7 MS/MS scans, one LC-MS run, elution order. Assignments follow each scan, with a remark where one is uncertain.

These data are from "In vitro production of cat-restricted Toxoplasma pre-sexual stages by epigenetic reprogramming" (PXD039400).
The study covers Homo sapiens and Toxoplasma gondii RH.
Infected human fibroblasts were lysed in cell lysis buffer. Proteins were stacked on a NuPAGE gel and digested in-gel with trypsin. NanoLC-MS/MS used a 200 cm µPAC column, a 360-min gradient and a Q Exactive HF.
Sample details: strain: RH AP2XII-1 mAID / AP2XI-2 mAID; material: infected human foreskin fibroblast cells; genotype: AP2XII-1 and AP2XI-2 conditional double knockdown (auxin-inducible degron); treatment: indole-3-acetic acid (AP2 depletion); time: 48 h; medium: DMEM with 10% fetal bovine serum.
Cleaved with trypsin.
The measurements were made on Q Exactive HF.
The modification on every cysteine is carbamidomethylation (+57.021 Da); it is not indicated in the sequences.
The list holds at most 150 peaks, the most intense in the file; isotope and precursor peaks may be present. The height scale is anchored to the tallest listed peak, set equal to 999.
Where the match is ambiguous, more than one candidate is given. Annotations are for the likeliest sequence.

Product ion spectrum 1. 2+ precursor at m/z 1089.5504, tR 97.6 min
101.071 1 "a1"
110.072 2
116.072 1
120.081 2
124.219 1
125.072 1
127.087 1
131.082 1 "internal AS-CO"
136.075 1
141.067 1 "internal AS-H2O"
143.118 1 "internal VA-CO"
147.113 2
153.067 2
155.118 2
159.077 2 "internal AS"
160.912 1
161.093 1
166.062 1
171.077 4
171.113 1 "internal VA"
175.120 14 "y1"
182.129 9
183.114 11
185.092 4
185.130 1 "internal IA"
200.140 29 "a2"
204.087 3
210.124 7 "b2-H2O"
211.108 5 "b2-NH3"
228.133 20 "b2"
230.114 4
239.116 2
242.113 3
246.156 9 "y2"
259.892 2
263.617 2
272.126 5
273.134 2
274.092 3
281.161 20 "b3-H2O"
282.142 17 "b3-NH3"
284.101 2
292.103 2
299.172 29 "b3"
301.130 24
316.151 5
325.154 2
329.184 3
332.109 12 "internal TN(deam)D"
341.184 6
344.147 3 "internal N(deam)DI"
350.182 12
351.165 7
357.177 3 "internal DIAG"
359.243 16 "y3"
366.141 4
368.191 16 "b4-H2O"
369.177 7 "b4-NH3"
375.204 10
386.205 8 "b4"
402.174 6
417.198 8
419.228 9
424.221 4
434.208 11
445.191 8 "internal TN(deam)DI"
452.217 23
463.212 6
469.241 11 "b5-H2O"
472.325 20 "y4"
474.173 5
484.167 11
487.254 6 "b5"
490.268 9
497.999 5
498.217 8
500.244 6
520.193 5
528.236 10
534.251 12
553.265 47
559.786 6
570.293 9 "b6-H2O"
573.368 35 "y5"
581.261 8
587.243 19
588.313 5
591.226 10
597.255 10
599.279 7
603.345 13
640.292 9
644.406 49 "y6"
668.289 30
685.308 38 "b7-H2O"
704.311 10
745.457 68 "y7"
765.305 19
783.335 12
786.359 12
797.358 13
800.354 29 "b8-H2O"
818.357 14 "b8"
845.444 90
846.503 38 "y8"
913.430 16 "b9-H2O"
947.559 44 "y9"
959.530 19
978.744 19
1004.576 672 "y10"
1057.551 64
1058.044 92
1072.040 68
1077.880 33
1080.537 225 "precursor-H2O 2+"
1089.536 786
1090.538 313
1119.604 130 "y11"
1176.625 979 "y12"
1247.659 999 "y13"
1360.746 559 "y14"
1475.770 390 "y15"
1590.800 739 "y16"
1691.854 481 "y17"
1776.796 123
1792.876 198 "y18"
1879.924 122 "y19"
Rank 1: QVASTTN(deam)DIAGDGTTTATLLAR
Confidence in the match: 99%

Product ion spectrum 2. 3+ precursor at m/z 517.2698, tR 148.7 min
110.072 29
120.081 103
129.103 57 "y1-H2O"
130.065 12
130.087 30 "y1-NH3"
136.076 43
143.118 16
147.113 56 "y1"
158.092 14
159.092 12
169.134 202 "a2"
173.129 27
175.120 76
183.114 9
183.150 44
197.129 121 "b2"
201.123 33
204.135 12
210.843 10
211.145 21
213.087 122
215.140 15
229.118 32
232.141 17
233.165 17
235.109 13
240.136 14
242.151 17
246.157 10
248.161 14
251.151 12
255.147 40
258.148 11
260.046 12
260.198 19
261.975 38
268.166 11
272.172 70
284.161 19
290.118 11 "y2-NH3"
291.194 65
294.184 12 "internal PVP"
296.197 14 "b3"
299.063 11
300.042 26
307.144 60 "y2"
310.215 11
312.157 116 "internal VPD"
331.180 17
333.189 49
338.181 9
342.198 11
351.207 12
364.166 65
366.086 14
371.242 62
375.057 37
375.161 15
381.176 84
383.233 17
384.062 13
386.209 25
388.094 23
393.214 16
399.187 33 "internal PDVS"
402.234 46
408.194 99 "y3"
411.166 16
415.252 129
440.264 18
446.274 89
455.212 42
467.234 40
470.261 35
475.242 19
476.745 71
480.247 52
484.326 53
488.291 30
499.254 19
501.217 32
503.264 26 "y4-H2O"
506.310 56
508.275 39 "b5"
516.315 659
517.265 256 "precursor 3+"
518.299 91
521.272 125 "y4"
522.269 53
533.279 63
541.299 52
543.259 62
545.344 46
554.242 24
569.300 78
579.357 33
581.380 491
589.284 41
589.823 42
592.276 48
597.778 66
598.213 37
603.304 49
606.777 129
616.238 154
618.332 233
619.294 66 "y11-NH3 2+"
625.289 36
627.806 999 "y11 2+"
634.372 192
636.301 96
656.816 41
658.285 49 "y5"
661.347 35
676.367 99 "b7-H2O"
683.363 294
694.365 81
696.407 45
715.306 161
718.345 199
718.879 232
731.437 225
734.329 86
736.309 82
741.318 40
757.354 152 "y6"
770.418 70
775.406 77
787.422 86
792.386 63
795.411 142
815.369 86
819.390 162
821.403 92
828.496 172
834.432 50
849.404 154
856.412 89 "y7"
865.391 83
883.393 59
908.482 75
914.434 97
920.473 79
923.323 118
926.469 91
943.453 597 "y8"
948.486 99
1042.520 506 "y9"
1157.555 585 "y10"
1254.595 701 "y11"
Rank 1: VPVPDVSVVDLTCK and a sodium ion in place of a proton (+21.982 Da), position not fixed by the fragments
Confidence in the match: 90%

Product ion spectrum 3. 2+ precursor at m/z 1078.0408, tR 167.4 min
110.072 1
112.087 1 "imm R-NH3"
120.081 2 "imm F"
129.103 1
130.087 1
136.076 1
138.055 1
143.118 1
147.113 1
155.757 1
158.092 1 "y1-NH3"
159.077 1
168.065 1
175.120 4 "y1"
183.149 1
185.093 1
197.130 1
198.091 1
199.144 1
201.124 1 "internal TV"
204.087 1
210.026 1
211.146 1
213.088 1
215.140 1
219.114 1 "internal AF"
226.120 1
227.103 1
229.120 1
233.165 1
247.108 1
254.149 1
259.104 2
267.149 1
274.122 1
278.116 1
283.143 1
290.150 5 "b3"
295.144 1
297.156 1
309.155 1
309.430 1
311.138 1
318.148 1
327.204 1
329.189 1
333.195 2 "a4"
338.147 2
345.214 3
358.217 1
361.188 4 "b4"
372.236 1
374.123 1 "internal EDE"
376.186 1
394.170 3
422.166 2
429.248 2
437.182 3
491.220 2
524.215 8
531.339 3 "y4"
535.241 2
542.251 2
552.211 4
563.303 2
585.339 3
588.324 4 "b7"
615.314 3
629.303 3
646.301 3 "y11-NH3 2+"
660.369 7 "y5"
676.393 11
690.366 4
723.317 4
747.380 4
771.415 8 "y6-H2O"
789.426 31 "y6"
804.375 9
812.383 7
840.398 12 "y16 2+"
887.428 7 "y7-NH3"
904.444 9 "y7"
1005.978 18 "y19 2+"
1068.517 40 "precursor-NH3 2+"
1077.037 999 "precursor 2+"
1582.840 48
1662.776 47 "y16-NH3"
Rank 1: AAFALGGLGSGFAEDEETVRR picked at isotope +2
Confidence in the match: 99%

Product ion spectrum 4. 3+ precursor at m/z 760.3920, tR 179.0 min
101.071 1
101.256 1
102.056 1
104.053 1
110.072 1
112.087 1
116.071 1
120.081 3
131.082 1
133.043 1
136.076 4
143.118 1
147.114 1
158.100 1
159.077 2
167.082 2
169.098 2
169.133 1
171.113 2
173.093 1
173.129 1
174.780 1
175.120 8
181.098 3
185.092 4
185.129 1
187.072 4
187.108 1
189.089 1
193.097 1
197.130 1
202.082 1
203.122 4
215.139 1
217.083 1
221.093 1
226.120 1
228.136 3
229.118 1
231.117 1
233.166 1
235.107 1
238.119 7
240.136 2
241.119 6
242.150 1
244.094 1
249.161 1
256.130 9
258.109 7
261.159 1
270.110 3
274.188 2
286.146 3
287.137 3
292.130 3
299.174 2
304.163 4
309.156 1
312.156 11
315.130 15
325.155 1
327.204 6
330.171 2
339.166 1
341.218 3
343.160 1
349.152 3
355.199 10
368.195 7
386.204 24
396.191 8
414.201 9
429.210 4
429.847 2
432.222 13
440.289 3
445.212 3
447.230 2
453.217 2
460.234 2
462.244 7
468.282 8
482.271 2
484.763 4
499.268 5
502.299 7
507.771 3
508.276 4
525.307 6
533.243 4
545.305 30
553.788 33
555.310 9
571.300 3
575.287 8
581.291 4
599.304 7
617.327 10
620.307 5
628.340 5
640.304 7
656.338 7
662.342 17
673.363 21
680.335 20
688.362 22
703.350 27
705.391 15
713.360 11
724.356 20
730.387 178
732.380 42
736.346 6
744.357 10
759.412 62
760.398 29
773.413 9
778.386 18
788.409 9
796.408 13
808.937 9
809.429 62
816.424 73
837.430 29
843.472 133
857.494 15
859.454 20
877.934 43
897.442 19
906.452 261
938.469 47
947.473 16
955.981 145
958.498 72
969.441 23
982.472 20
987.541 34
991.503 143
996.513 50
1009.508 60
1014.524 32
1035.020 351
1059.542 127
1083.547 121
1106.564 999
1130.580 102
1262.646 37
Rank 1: unknown

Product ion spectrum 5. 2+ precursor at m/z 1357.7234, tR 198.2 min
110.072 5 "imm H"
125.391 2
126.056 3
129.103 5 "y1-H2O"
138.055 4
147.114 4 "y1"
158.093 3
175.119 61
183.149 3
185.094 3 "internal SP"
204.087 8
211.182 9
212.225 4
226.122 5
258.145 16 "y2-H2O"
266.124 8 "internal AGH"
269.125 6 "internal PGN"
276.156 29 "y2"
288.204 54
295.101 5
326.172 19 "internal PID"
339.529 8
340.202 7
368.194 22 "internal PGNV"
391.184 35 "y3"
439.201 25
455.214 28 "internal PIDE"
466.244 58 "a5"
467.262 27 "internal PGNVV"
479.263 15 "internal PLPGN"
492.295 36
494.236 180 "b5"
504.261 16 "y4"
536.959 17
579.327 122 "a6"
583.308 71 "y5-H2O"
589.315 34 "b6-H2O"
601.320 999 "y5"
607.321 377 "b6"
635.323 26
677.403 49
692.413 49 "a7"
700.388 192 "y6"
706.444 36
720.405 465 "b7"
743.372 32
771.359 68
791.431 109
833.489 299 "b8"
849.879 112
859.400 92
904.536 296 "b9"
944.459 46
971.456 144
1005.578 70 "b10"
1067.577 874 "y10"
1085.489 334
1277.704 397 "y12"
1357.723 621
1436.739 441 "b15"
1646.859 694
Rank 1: LDAGHIILATGSEASPLPGNVVPIDEK picked at isotope +1
Confidence in the match: 99%

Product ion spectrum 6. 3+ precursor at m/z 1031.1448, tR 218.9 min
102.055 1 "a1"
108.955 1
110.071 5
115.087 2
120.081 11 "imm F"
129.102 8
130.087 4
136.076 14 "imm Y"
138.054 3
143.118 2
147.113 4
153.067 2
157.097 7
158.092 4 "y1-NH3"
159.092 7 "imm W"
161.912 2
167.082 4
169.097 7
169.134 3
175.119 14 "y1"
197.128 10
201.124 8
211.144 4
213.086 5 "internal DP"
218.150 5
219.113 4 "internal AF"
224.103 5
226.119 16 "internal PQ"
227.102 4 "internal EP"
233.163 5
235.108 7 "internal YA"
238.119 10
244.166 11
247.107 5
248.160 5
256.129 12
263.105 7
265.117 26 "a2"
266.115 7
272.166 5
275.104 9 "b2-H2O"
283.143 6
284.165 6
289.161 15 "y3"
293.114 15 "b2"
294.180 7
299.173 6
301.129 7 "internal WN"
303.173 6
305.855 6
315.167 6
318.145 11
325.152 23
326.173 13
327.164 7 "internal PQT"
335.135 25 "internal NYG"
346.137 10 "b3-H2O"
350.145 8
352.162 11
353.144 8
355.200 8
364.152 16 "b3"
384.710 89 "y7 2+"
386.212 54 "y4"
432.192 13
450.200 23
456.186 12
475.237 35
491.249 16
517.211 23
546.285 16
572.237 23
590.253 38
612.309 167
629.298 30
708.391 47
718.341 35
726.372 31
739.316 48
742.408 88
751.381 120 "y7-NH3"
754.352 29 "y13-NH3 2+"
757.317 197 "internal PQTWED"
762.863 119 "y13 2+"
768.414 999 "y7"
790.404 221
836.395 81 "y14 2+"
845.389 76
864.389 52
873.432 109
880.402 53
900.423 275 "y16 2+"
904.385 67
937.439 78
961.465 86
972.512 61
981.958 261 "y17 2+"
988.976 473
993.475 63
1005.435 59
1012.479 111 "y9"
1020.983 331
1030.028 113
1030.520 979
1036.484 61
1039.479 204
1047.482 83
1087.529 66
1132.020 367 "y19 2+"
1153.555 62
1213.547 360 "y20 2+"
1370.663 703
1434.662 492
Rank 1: EYASTLYWNYGAFPQTWEDPREPGGR picked at isotope +1
Confidence in the match: 99%

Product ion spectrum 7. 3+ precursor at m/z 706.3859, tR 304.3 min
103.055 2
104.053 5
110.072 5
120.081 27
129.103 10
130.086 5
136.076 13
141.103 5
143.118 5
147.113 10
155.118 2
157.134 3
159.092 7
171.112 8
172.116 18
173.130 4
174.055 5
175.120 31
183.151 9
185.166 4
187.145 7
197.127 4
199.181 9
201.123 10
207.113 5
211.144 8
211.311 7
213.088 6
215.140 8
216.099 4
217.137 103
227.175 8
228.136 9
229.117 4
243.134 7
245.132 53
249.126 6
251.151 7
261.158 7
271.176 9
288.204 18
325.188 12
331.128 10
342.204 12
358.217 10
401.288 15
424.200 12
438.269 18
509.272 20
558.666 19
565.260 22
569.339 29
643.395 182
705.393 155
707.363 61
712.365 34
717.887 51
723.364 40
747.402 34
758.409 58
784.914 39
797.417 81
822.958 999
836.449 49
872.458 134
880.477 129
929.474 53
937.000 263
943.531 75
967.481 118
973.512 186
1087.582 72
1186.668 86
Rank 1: no confident match